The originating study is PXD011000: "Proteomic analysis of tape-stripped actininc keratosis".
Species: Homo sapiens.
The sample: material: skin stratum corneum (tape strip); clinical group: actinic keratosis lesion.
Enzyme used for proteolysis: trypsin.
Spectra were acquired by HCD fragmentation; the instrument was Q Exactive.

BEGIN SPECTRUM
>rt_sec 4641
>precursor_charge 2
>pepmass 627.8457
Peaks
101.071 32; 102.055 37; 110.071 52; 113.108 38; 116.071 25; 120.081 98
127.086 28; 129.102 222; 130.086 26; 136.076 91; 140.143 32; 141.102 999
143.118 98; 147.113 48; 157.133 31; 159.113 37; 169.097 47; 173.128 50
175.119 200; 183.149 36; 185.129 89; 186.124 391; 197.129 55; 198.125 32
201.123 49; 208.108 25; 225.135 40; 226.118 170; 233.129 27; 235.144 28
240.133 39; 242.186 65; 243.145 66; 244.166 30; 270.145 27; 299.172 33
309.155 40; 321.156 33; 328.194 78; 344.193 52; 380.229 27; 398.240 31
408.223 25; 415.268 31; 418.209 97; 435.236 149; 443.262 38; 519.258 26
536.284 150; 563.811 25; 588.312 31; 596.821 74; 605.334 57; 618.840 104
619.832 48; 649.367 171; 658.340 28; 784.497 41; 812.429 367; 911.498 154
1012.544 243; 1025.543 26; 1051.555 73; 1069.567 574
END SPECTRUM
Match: (cam)-KGTVYLTPYR
Estimated confidence: 85%
Other contenders: -
PTMs: carbamidomethylation on the N-terminus
Elemental formula: C58H91N15O16
Theoretical neutral mass: 1253.6768 Da
Protein: WW domain-binding protein 2 (WBP2, Q969T9)
Residues: 47-56
Annotated peaks:
136.076,imm. Y
173.128,internal TV-CO
175.119,y1
186.124,b1
201.123,internal TV
225.135,b2-H2O
226.118,b2-NH3
243.145,b2
321.156,y2-NH3
344.193,b3
415.268,a4
418.209,y3-NH3
435.236,y3
443.262,b4
519.258,y4-NH3
536.284,y4
588.312,b5-H2O
618.840,parent-H2O(2+)
649.367,y5
812.429,y6
911.498,y7
1012.544,y8
1051.555,y9-H2O
1069.567,y9